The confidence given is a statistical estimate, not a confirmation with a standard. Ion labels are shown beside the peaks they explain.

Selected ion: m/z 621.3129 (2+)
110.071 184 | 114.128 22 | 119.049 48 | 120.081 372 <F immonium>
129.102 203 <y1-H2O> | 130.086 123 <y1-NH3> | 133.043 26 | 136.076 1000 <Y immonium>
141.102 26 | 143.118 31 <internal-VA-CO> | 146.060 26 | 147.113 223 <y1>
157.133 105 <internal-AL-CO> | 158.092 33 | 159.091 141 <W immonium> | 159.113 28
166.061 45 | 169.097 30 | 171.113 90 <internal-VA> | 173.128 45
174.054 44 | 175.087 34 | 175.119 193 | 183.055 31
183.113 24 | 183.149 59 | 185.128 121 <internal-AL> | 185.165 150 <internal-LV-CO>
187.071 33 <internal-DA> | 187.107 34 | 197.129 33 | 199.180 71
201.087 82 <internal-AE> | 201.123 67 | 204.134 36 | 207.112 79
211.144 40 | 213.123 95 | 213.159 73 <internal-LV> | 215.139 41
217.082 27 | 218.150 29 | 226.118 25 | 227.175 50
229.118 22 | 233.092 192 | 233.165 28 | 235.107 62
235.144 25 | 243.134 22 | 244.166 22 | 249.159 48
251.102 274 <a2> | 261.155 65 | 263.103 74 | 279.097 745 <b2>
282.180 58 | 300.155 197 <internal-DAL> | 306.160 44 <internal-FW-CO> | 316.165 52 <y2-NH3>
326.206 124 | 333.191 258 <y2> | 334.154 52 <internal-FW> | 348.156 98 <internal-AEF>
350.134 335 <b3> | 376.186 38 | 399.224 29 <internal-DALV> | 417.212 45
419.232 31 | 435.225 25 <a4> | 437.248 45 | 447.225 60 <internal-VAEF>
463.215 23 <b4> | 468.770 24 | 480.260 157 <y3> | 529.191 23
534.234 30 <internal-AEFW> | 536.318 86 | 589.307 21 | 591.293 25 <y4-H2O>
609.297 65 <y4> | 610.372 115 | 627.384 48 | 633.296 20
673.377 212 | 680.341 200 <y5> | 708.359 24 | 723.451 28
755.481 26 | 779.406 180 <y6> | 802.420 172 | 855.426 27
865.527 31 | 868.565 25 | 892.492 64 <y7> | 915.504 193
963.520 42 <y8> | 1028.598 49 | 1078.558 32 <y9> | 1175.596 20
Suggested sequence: YDALVAEFWK
Assignment confidence: near certain
Modified residues: none | Theoretical neutral mass: 1240.6128 Da | Precursor mass error: -1.3 ppm | Explained intensity: 62% | Cleavages seen: 9 of 9 | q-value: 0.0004 | Neutral mass: 1240.611 Da

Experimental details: Species listed for the study: Spodoptera frugiperda and Trichoplusia ni. Sample details: strain: Sf21; material: cells; extract: tryptic peptides, high pH reversed-phase prefractionated; method: MaxQuant Andromeda peak list, HCD FTMS. enzyme=trypsin. Peaks come from MaxQuant's processed lists, in which most multiply charged fragments are given as 1+.